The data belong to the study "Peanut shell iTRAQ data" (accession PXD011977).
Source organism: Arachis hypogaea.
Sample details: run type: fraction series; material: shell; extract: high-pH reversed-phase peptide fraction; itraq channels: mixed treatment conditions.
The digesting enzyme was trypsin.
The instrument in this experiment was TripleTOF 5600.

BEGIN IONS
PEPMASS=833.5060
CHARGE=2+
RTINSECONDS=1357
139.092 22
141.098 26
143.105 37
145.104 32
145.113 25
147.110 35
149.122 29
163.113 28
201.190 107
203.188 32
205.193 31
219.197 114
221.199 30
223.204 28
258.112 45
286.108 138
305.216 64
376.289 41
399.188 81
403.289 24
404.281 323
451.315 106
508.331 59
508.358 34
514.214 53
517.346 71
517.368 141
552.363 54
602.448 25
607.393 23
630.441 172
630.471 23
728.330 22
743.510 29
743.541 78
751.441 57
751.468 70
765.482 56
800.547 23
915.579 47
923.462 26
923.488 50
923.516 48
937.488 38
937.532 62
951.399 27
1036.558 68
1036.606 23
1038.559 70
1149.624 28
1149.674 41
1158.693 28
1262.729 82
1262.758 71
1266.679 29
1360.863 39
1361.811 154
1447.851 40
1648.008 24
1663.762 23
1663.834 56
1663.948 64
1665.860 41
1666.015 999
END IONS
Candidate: [iTRAQ8plex]-VIILGDSGVGK[iTRAQ8plex]
Conf.: 0.65
Lower-ranked matches: [iTRAQ8plex]-VILLGDSGVGK[iTRAQ8plex] [0.30]
Observed mass: 1664.997 Da
Interpreted peaks for the first candidate:
376.289 a1+
404.281 b1+
451.315 y1+
508.331 y2+
517.368 b2+
602.448 a3+
630.441 b3+
743.541 b4+
751.468 y5+
800.547 b5+
915.579 b6+
923.516 y7+
1036.606 y8+
1149.674 y9+
1158.693 b9+
1262.758 y10+